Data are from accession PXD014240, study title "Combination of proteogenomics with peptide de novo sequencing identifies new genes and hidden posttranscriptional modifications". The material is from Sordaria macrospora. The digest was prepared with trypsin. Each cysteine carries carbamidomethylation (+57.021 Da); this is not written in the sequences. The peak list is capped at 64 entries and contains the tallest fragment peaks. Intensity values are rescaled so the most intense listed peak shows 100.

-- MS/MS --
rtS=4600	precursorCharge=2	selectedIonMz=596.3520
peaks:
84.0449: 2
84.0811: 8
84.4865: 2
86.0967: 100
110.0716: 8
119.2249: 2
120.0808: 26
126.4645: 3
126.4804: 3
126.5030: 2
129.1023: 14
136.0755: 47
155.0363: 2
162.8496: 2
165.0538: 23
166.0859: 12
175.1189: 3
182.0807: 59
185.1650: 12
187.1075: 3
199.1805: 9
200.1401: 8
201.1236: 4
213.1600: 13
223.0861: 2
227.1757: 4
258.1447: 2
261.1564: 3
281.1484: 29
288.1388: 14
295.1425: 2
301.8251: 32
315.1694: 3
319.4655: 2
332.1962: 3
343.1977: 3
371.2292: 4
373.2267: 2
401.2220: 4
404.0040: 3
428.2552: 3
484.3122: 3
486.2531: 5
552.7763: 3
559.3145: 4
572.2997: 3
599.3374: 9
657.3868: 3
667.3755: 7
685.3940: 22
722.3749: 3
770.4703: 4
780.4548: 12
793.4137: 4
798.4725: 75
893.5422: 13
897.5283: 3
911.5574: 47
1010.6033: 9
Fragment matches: 84.0811 is immonium K-NH3; 86.0967 is immonium L/I; 136.0755 is immonium Y; 182.0807 is y1; 185.1650 is int(LV-CO); 199.1805 is int(LL-CO); 200.1401 is b2; 201.1236 is int(SL); 213.1600 is int(LV); 227.1757 is int(LL); 258.1447 is int(LGS); 281.1484 is y2; 315.1694 is b3; 343.1977 is b7++; 371.2292 is int(LGSL); 428.2552 is b4; 572.2997 is b6; 667.3755 is b7-H2O; 685.3940 is b7; 780.4548 is b8-H2O; 798.4725 is b8; 893.5422 is b9-H2O; 911.5574 is b9
Candidates: {"AKDLGSLLLVY": "99%"}
PTMs: none | Monoisotopic mass: 1190.6911 Da | Error: -1.4 ppm | Matched intensity: 69% | Bond coverage: 8 of 10 | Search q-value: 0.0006 | From protein: Coatomer subunit beta' (SMACR_03013, A0A8S8ZFS9) | Neutral mass: 1190.689 Da | Specificity: one end was not made by the enzyme